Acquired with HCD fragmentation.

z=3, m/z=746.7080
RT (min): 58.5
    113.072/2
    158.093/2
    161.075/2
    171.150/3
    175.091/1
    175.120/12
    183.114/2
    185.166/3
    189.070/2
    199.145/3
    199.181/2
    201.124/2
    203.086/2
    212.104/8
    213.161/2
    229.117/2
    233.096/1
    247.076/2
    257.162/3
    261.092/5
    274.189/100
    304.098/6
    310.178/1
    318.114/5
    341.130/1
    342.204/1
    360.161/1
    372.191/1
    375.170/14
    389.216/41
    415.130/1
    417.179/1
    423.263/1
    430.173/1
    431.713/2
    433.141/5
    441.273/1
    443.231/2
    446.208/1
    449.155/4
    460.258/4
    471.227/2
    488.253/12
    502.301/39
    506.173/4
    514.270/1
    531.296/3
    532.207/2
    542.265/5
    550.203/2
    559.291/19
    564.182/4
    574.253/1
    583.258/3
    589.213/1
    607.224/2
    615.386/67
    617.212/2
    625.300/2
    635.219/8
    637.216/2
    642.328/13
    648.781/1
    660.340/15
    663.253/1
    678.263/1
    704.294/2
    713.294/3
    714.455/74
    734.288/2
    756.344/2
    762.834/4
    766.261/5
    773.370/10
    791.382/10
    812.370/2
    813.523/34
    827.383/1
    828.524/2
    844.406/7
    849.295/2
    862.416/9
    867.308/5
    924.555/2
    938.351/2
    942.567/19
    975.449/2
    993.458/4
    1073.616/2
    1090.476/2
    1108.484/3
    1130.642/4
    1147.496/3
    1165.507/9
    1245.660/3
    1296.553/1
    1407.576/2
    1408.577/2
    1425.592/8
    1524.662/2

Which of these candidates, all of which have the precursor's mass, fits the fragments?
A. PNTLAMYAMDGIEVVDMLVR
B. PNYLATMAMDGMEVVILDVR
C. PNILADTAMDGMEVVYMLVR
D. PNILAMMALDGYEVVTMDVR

PNYLATMAMDGMEVVILDVR, labeled B. Ion types: b and y; matched: 11 for A, 23 for B, 3 for C and 4 for D.

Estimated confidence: 99%
Matched peaks: {"y1-17": 158.09, "int. GM-28": 161.08, "int. VV-28": 171.15, "int. MA-28": 175.09, "y1": 175.12, "int. VI-28": 185.17, "int. GM": 189.07, "int. VV": 199.15, "int. MA": 203.09, "b2": 212.10, "int. VI": 213.16, "int. TM": 233.10, "int. MD": 247.08, "y2-17": 257.16, "int. ME": 261.09, "y2": 274.19, "int. MDG": 304.10, "int. AMD": 318.11, "int. ILD": 342.20, "int. MEV": 360.16, "y3-17": 372.19, "b3": 375.17, "y3": 389.22, "int. DGME": 433.14, "int. EVVI": 441.27, "int. MAMD": 449.16, "a4": 460.26, "b4-17": 471.23, "b4": 488.25, "y4": 502.30, "a5": 531.30, "b5-17": 542.27, "b5": 559.29, "y5": 615.39, "b6-18": 642.33, "b6": 660.34, "y6": 714.46, "b7-18": 773.37, "b7": 791.38, "y7": 813.52, "b8-18": 844.41, "b8": 862.42, "y8-18": 924.56, "y8": 942.57, "b9-18": 975.45, "b9": 993.46, "y9": 1073.62, "b10-18": 1090.48, "b10": 1108.48, "b11-18": 1147.50, "b11": 1165.51, "y11": 1245.66, "b12": 1296.55, "b13-18": 1407.58, "b13-17": 1408.58, "b13": 1425.59, "b14": 1524.66}